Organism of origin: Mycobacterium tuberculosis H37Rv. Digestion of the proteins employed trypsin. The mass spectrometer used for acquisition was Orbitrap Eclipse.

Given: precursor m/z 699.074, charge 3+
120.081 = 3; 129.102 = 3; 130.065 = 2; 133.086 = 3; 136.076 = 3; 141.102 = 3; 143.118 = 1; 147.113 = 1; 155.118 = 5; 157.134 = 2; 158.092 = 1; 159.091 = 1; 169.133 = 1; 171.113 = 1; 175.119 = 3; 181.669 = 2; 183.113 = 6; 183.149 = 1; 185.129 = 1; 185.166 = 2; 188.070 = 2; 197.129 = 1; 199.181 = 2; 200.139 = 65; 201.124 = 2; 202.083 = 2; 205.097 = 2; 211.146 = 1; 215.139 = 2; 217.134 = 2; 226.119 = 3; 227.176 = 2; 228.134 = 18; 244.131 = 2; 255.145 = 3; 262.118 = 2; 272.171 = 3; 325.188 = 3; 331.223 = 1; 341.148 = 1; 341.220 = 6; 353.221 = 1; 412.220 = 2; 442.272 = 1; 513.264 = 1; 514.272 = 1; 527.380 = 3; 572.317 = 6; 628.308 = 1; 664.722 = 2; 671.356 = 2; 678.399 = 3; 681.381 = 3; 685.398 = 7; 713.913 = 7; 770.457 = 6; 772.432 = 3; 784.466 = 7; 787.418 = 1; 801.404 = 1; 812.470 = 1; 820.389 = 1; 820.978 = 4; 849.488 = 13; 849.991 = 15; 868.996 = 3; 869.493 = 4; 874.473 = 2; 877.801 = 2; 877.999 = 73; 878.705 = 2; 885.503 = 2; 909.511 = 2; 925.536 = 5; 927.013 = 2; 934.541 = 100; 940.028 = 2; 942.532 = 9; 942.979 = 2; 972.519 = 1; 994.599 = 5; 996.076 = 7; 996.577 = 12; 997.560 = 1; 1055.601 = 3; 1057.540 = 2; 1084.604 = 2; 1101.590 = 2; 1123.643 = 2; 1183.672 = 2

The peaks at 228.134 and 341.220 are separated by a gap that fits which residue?
Between the peaks lies a gap of 113.086, matching leucine or isoleucine (L/I), for which the residue mass is 113.084.

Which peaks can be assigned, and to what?
934.541 is y17++ | 877.999 is y16++ | 200.139 is a2 | 228.134 is b2 | 849.991 is y15++ M+1 | 849.488 is y15++ | 713.913 is y12++ | 685.398 is y6 | 784.466 is y7 | 770.457 is y13++ | 341.220 is b3 | 183.113 is internal IS-H2O | 572.317 is y5 | 925.536 is y17-H2O++ | 994.599 is y9 | 820.978 is y14++ | 869.493 is y16-NH3++ | 175.119 is y1 | 120.081 is immonium F | 272.171 is y2 | 255.145 is y2-NH3 | 868.996 is y16-H2O++ | 1123.643 is y10 | 227.176 is internal IL | 215.139 is internal TI | 202.083 is internal SN | 199.181 is internal IL-CO | 201.124 is internal IS | 169.133 is internal VP-CO | 197.129 is internal VP | 171.113 is internal LG | 812.470 is y14-NH3++ | 183.149 is internal PI-CO | 211.146 is internal PI | 143.118 is internal LG-CO | 158.092 is y1-NH3

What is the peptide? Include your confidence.
NILGGTIFREPIVISNVPR - confident

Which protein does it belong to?
Isocitrate dehydrogenase [NADP] 1 (icd-1, P9WKL1), residues 104 to 122.

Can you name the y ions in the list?
y1, y2, y5, y6, y7, y9, y10, y12, y13, y14, y15, y16 and y17.

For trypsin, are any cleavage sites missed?
1 (after R9).